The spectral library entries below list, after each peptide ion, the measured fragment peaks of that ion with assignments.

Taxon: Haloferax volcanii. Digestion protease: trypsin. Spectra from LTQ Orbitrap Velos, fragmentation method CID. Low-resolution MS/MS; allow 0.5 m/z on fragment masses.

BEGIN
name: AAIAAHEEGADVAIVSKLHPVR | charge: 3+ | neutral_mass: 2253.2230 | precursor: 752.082
#M/Z  Abund  ion
371.32  29  y3+
491.33  21  y4-NH3+
508.43  65  y4+
519.25  16
525.05  19
568.43  25  b12++
569.29  30
604.22  30  b13++
619.94  28  y17+++
621.48  42  y5+
643.02  24
667.52  43  y12++
670.55  36
683.13  16
690.65  17
694.40  24
700.90  18
702.63  20
703.70  36
705.13  20  y20+++
708.47  24
710.44  24
719.54  23
723.52  33
777.56  59
796.21  28  y15++
816.68  17
836.56  100  y7+
837.62  38  y7+ iso1
843.26  24
851.34  16
860.59  54  y16++
865.55  25
867.43  18
870.03  40
871.69  31
874.65  18
879.42  27
880.42  24
885.06  16
886.78  40
898.99  21
914.94  40
916.21  19
920.44  45
921.52  20
928.94  56  y17++
929.66  62
935.76  29  y8+
936.69  29
942.73  42  b19++
943.57  30
964.69  32  y18++
965.77  29
988.64  18
1000.78  28
1036.58  19  b11+
1038.58  16
1054.95  24
1078.07  21
1206.86  35  b13+
1207.68  18  b13+ iso1
1418.90  20  b15+
1419.95  16  b15+ iso1
END
Certainty: very strong

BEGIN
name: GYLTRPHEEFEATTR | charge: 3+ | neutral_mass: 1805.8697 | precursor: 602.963
#M/Z  Abund  ion
193.19  12  a2+
375.54  7
377.37  7  y3+
399.18  10
432.80  9
448.38  9  y4+
464.26  9
472.29  7
473.29  11
477.62  17
478.38  11
504.34  13
509.96  8
523.52  11
528.64  11
529.64  10
530.29  13
531.24  10
534.82  12
536.55  9
539.00  8
542.40  21  b9++
546.08  9
552.93  26
554.19  13
554.83  24
556.54  10
559.38  20  y5-H2O+
562.79  18
565.26  17
569.06  12
570.71  12
573.63  12
575.41  15
577.41  18  y5+
625.15  11
637.54  10
649.85  7
659.21  12
666.08  21
680.49  9  b11++
684.42  17
686.76  11
687.88  14
689.25  7
710.09  8
716.94  17
723.15  13
724.47  35  y6+
725.68  19
726.79  8
736.16  8
737.73  93  y12++
738.78  24
747.70  10
781.35  14
785.55  18
794.16  100  y13++
795.34  23
805.64  10
815.54  9
853.53  12  y7+
864.89  7
1083.72  7  b9+
END
Certainty: very strong

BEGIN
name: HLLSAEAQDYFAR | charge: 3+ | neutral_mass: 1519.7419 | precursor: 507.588
#M/Z  Abund  ion
200.17  10
315.27  8
326.25  8
339.39  15
361.82  37  b7++
370.49  12
383.34  9
387.03  9
393.38  38  y3+
405.80  9
408.85  16
410.10  19
417.35  13
427.58  16
429.68  15
433.24  13
435.82  48  y7++
436.89  17
444.35  9
446.98  11
453.18  16
455.11  15
458.09  15
466.60  19
469.22  8
470.12  23
471.06  24
471.94  26
474.43  42  b9-H2O++
476.16  11
490.05  9
518.43  10
522.48  19  b5+
539.90  10
546.65  19
556.54  24  y4+
560.58  11
577.49  19
578.46  10
583.32  21
587.92  21
590.66  15
601.00  8
602.34  15
604.98  8
613.48  9
615.54  9
624.94  15
628.54  13
632.21  14
639.12  23
646.68  20
647.51  9
651.56  100  b6+
652.50  26  b6+ iso1
659.96  8
671.52  68  y5+
672.50  19  y5+ iso1
686.03  9
688.63  10
705.08  17
722.53  30  b7+
782.63  9
799.55  21  y6+
END
Certainty: very strong